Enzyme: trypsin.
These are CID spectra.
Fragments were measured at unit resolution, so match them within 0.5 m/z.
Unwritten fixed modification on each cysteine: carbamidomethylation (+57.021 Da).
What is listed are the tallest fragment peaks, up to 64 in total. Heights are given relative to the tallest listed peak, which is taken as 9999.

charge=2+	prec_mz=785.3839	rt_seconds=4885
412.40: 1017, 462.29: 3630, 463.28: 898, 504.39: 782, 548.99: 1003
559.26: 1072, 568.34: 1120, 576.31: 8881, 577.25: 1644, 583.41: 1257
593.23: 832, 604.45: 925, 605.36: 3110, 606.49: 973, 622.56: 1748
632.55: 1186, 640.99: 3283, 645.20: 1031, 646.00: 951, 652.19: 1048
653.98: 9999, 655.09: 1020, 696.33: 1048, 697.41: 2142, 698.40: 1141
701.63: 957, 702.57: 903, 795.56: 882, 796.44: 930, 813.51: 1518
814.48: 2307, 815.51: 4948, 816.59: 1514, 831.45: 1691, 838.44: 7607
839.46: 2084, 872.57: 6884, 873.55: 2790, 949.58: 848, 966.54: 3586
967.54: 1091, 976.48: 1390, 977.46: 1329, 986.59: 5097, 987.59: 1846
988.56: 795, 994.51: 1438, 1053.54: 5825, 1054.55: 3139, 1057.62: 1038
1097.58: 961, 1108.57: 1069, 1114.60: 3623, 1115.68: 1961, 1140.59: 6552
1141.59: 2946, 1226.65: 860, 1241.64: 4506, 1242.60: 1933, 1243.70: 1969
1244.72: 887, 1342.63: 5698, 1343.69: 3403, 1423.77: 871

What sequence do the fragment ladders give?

The precursor, m/z 785.3839 with charge state 2+, has neutral mass 1568.753 Da.

With water plus a proton (19.018) as the starting point, the y ladder from the C-terminus reads:
y? 462.29: +443.27 = residues left unassigned
y? 576.31: +114.02 = N
y? 838.44: +262.13 = a gap that fits D + F, or D + M(+15.99), or M + M, or V + Y (order open)
y? 966.54: +128.10 = K/Q
y? 1053.54: +87.00 = S
y? 1140.59: +87.05 = S
y? 1241.64: +101.05 = T
y? 1342.63: +100.99 = T
Spacing between the final y ion and MH+: 227.13 = a gap that fits A + R, or K/Q + V, or L/I + N (order open)

b fragments, read from the N-terminus, starting with one proton (1.007):
b? 604.45: +603.44 = residues left unassigned
b? 831.45: +227.00 = a gap that fits A + R, or K/Q + V, or L/I + N (order open)
b? 994.51: +163.06 = Y
b? 1108.57: +114.06 = N
b? 1423.77: +315.20 = a gap that fits E + W (order open)
From the last b ion to the whole peptide (MH+ - H2O): 127.98 = K/Q

From b 831.45, y 838.44 and the neutral mass: 99.12 = V

So far the sequence reads [227.13 Da]TTSS(K/Q)VYN[315.20 Da](K/Q), with masses in place of the unread parts.

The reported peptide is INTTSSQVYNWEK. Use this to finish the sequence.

227.13: IN, 227.127 by calculation
315.20: WE, 315.122 by calculation
The peptide's calculated mass is 1568.747 Da.

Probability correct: 0.99
Assigned peaks:
* 462.29 = y3
* 463.28 = y3 isotope
* 559.26 = y4-NH3
* 576.31 = y4
* 577.25 = y4 isotope
* 604.45 = b6
* 813.51 = b8-H2O
* 814.48 = b8-NH3
* 831.45 = b8
* 838.44 = y6
* 839.46 = y6 isotope
* 966.54 = y7
* 967.54 = y7 isotope
* 976.48 = b9-H2O
* 994.51 = b9
* 1053.54 = y8
* 1054.55 = y8 isotope
* 1108.57 = b10
* 1140.59 = y9
* 1141.59 = y9 isotope
* 1241.64 = y10
* 1242.60 = y10 isotope
* 1342.63 = y11
* 1343.69 = y11 isotope
* 1423.77 = b12